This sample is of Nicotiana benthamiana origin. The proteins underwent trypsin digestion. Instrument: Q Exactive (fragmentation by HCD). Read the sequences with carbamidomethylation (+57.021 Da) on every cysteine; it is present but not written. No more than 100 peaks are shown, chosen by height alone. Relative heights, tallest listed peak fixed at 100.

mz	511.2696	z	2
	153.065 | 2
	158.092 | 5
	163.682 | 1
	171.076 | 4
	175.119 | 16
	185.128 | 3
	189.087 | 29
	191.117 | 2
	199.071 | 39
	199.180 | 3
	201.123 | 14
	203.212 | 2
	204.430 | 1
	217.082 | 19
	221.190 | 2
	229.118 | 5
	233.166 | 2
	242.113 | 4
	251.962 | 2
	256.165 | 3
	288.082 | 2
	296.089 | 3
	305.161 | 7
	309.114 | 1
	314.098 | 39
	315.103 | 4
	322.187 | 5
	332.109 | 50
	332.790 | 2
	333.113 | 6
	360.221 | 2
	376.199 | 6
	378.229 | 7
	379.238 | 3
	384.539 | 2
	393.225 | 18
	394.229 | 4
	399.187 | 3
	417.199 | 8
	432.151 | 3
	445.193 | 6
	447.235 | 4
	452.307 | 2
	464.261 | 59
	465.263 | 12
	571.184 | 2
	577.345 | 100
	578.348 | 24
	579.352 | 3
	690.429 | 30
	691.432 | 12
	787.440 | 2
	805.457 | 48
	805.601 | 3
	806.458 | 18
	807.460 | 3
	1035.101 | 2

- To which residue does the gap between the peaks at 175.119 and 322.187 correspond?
  The match is phenylalanine (F): gap 147.068, residue mass 147.068.

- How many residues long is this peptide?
  It contains 9 residues.

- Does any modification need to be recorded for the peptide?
  Negative.

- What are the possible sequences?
  DTDILAAFR, probability 99%

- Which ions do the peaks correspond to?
  175.119  y1
322.187  y2
393.225  y3
464.261  y4
577.345  y5
690.429  y6
805.457  y7
217.082  b2
332.109  b3
445.193  b4
158.092  y1-NH3
305.161  y2-NH3
376.199  y3-NH3
447.235  y4-NH3
787.440  y7-H2O
199.071  b2-H2O
314.098  b3-H2O
189.087  a2
417.199  a4
185.128  internal LA
201.123  internal DI-CO
229.118  internal DI
256.165  internal LAA
315.103  b3-H2O isotope
333.113  b3 isotope
394.229  y3 isotope
465.263  y4 isotope
578.348  y5 isotope
579.352  y5 2nd isotope
691.432  y6 isotope
806.458  y7 isotope
807.460  y7 2nd isotope